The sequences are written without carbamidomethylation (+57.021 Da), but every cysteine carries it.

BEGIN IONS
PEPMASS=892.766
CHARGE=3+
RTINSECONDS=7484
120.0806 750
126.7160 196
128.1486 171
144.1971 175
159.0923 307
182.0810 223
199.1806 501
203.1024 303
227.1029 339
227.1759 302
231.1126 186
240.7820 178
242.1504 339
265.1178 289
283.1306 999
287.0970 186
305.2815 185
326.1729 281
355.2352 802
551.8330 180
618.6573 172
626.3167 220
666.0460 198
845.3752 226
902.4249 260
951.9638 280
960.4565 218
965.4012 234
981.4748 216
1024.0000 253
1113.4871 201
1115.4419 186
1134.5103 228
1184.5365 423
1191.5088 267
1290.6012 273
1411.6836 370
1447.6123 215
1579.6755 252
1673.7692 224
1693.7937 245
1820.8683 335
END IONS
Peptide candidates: {"ILQIDSSVSFNTSHGSFPEVFTTY": 0.90}
Modifications: none
Calculated mass: 2675.2755 Da
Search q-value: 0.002
Source protein: DNA-dependent protein kinase catalytic subunit (PRKDC, P78527)
Protein positions: 1652-1675
Species: Homo sapiens
Peaks accounted for: y2 at 283.1306 | b3 at 355.2352 | imm. F at 120.0806 | a2 at 199.1806 | b17 at 1820.8683 | b2 at 227.1759 | y2-H2O at 265.1178 | int(PEV) at 326.1729 | b17-NH3++ at 902.4249 | b19++ at 1024.0000 | y1 at 182.0810 | y17++ at 960.4565

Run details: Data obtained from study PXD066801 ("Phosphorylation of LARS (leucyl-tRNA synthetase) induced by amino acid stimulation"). Sample source (organism): Homo sapiens. Digestion enzyme: trypsin. Instrument of acquisition: Orbitrap Eclipse.